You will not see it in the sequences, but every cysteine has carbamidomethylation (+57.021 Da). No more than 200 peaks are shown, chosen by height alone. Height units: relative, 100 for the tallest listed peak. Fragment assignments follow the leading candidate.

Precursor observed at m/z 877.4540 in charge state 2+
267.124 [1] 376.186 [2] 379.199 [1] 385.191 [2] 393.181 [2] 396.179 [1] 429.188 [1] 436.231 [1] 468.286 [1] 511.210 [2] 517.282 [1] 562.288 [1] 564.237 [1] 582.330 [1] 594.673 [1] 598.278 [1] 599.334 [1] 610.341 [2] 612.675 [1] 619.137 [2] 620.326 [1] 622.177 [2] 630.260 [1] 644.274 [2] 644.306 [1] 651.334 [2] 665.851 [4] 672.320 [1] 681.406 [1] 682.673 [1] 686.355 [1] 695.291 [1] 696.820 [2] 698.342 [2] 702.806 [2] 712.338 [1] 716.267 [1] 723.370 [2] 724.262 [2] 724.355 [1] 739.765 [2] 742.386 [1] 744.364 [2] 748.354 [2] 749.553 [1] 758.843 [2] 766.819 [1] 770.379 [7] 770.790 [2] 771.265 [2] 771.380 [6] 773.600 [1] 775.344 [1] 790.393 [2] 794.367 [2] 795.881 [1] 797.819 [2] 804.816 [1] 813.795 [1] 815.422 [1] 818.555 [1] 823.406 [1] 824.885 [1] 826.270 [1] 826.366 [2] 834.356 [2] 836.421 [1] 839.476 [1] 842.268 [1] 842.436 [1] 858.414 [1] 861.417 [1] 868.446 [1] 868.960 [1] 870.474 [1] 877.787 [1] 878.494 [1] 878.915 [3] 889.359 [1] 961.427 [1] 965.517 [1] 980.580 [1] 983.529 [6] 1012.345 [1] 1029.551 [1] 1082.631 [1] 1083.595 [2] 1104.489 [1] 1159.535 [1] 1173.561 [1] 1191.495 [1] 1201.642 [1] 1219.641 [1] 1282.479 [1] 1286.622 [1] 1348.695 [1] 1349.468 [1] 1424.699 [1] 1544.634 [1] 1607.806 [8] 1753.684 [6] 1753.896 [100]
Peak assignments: 1607.806 (b17+) | 983.529 (y11+) | 665.851 (y14-NH3++) | 610.341 (y13++) | 965.517 (y11-H2O+) | 672.320 (b6+) | 868.446 (parent-H2O++) | 1286.622 (b14+) | 868.960 (parent-NH3++) | 712.338 (b15++) | 582.330 (y6+) | 839.476 (y9+) | 795.881 (b17-NH3++) | 468.286 (y4+) | 1201.642 (y13-H2O+) | 681.406 (y7+) | 858.414 (b8+) | 1219.641 (y13+)
Possible sequences: {"SGVYQHVSGSAVGGHAIK": "90%"}
Molecular formula: C76H120N24O24; Monoisotopic mass: 1752.8907 Da; Explained intensity: 13%; Cleavages seen: 10 of 17; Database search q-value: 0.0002

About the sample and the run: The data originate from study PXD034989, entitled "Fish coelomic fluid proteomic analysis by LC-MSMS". The proteins were cleaved with trypsin. Tandem mass spectra were obtained on timsTOF Pro.